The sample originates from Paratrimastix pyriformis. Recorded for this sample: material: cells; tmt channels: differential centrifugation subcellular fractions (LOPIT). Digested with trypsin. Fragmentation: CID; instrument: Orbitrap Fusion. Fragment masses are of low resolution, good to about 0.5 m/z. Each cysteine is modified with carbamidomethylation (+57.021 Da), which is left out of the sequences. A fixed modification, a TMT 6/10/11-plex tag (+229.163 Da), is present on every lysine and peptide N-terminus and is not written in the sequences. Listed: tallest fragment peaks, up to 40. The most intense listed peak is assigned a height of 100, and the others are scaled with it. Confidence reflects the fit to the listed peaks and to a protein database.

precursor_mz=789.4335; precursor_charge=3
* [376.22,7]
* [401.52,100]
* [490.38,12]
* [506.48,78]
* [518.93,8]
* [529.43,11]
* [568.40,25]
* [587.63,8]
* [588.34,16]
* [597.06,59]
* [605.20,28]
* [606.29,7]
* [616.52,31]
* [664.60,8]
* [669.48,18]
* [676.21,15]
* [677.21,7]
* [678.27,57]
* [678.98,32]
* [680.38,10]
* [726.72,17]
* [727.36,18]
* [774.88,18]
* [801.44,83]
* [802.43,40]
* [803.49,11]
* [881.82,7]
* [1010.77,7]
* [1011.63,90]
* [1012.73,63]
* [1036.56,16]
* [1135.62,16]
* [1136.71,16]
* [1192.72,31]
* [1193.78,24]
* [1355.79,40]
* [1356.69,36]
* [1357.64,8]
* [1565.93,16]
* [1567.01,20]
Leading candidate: WIFSTDGVGYPIPVDNK
Conf.: 99%
Also possible: none close
Mods: only the fixed ones
Calculated mass: 2365.2724 Da
Precursor mass error: +2.7 ppm
Matched intensity: 83%
Bond coverage: 11 of 16
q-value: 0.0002
Residues whose order the peaks leave open: W1-I2, S4-G7, P13-V14
Assignments:
- 376.22: y1
- 490.38: y2
- 605.20: y3
- 801.44: y5
- 401.52: y5(2+)
- 1011.63: y7
- 506.48: y7(2+)
- 616.52: y9(2+)
- 529.43: b2
- 676.21: b3
- 1036.56: b7
- 518.93: b7(2+)
- 1135.62: b8
- 568.40: b8(2+)
- 1192.72: b9
- 597.06: b9(2+)
- 1355.79: b10
- 678.27: b10(2+)
- 727.36: b11(2+)
- 1565.93: b12
- 881.82: b14(2+)
- 669.48: b10-H2O(2+)
- 774.88: b12-H2O(2+) or b12-NH3(2+)
- 606.29: y3 iso1
- 677.21: b3 iso1
- 1012.73: y7 iso1
- 1193.78: b9 iso1
- 1356.69: b10 iso1